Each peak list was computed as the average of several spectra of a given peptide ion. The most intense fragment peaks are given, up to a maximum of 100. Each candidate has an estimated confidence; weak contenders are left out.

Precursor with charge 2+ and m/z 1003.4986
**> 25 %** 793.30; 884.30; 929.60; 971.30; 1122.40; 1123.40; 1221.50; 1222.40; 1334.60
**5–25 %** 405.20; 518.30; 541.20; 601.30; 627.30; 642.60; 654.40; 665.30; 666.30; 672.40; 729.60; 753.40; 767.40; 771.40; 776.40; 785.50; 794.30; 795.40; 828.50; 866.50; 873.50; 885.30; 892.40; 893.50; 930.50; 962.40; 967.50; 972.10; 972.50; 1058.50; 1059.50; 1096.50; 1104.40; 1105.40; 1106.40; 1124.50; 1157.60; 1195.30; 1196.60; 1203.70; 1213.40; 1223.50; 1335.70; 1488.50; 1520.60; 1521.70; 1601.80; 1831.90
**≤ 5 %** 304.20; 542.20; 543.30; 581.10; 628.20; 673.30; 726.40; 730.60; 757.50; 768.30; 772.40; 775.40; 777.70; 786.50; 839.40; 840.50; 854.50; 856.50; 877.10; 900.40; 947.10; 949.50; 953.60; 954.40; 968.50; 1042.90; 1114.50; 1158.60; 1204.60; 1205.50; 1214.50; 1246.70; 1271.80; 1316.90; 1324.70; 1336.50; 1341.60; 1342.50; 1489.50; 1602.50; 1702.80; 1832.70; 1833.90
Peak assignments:
- y2 +ER, 304.20
- y3 +T, 405.20
- y4 +L, 518.30
- y5 +M(ox), 665.30
- y6 +Q, 793.30
- y7 +V, 892.40
- y9 +ET, 1122.40
- y10 +V, 1221.50
- y11 +L, 1334.60
- y12 +W, 1520.60
- b6, 672.40
- b7 +L, 785.50
- b8 +V, 884.30
- b10 +ET, 1114.50
- b11 +V, 1213.40
- b12 +Q, 1341.60
- b13 +M(ox), 1488.50
- b14 +L, 1601.80
- b15 +T, 1702.80
- b16 +E, 1831.90
- y6-H2O, 775.40
- y9-H2O, 1104.40
- b6-H2O, 654.40
- b7-H2O, 767.40
- b8-H2O, 866.50
- b10-H2O, 1096.50
- b12-NH3, 1324.70
- y5 M+1, 666.30
- b6 M+1, 673.30
- b7-H2O M+1, 768.30
- b7 M+1, 786.50
- y6 M+1, 794.30
- b8 M+1, 885.30
- y7 M+1, 893.50
- y9-H2O M+1, 1105.40
- y9 M+1, 1123.40
- b11 M+1, 1214.50
- y10 M+1, 1222.40
- y11 M+1, 1335.70
- b12 M+1, 1342.50
- b13 M+1, 1489.50
- y12 M+1, 1521.70
Peptide candidates:
#1 IEGGEWLVETVQM(ox)LTER | near certain, 98%
Matched intensity: 62%
Protein: 3-methyl-2-oxobutanoate hydroxymethyltransferase (panB, P31057)
Protein positions: 113-129

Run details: The sample derives from Escherichia coli. Fragmented using CID. Low-resolution MS/MS; allow 0.5 m/z on fragment masses.